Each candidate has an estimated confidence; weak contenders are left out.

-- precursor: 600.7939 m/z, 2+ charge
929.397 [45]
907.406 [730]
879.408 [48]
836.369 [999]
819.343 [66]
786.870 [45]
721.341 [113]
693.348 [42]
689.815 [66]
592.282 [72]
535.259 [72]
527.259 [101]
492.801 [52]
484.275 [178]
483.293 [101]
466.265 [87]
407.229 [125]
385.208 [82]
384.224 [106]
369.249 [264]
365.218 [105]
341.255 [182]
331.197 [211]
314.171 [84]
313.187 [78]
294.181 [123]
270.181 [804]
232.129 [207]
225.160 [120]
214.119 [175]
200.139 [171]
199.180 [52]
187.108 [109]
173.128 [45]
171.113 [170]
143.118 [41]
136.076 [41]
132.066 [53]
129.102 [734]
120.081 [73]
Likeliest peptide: RYSAGWDAKF
Assignment confidence: 0.90
Mods: none | Molecular formula: C56H77N15O15 | Precursor error: +0.7 ppm | Share of listed intensity explained: 36% | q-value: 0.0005 | Protein's organism: Homo sapiens | Measured neutral mass: 1199.573 Da
Assignments:
120.081	F immonium
136.076	Y immonium
294.181	y2
365.218	y3
535.259	b5
592.282	p-NH3++
693.348	a6
721.341	b6
819.343	b7-NH3
836.369	b7
879.408	a8
907.406	b8

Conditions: Sample: Homo sapiens. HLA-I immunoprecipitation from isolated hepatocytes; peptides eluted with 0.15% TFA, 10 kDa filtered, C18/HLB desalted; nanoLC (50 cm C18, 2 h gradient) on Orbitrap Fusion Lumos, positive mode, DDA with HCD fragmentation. Keep in mind that nobody digested this sample with a protease before measuring it. Setup: Orbitrap Fusion Lumos, HCD.